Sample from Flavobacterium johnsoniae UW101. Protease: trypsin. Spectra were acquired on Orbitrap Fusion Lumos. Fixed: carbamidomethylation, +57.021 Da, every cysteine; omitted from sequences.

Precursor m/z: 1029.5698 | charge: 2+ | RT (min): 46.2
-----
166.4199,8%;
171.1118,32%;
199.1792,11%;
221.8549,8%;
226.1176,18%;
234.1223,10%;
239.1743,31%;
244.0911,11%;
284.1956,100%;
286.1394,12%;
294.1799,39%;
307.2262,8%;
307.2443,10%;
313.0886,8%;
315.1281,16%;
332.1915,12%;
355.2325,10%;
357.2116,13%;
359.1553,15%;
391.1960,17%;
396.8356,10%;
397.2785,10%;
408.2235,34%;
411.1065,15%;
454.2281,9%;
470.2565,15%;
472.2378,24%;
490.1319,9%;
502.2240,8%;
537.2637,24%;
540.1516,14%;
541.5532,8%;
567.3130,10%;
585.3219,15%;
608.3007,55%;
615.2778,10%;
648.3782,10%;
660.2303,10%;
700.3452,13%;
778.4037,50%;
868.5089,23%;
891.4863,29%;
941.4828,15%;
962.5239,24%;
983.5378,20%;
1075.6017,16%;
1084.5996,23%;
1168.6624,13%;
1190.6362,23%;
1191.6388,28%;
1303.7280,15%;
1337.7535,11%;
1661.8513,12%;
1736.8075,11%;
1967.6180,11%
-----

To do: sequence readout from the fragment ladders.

At charge 2+, a precursor m/z of 1029.5698 gives a neutral mass of 2057.125 Da.

y series, C-terminal end first, starting from the mass of water plus a proton (19.018):
y2 294.1799: +275.1621 = tentatively F + K, order unknown
y3 408.2235: +114.0436 = N
y4 537.2637: +129.0402 = E
y5 608.3007: +71.0370 = A
y7 778.4037: +170.1030 = tentatively A + V, or G + L/I, order unknown
y8 891.4863: +113.0826 = L/I
y9 962.5239: +71.0376 = A
y10 1075.6017: +113.0778 = L/I
y11 1190.6362: +115.0345 = D
y12 1303.7280: +113.0918 = L/I
How far from the last y ion to MH+? 754.40 = a gap, not read here

With a proton (1.007) as the starting point, the b ladder from the N-terminus reads:
b2 171.1118: +170.1045 = tentatively A + V, or G + L/I, order unknown
b3 284.1956: +113.0838 = L/I
b4 397.2785: +113.0829 = L/I
b? 868.5089: +471.2304 = a gap, not read here
b? 983.5378: +115.0289 = D
b? 1337.7535: +354.2157 = a gap, not read here

The complement of y 1303.7280 lies 358.13 from b 397.2785: a gap, not read here
The complement of y 778.4037 lies 57.02 from b 1337.7535: G
The complement of y 608.3007 lies 113.09 from b 1337.7535: L/I

That gives <170.1045>LL<358.13>LDLALGLAEN<275.1621>; these steps do not settle the rest. I and L are not distinguished.

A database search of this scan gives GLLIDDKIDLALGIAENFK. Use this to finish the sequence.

- GL: calculated 170.106, observed 170.1045
- DDK: calculated 358.149, observed 358.13
- FK: calculated 275.163, observed 275.1621
The peptide's calculated mass is 2057.141 Da.

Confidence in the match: 99%
Assignments:
ion	m/z
y2	294.18
y3	408.22
y4	537.26
y5	608.30
y7	778.40
y8	891.49
y9	962.52
y10	1075.60
y11	1190.64
y12	1303.73
y15	1661.85
b2	171.11
b3	284.20
b4	397.28
b8	868.51
b9	983.54
b13	1337.75
y3-NH3	391.20
int(EN)	244.09
int(AEN)	315.13
int(LALG)	355.23
int(DKI)	357.21
int(DDK)	359.16
int(IDDK)	472.24
y11 13C	1191.64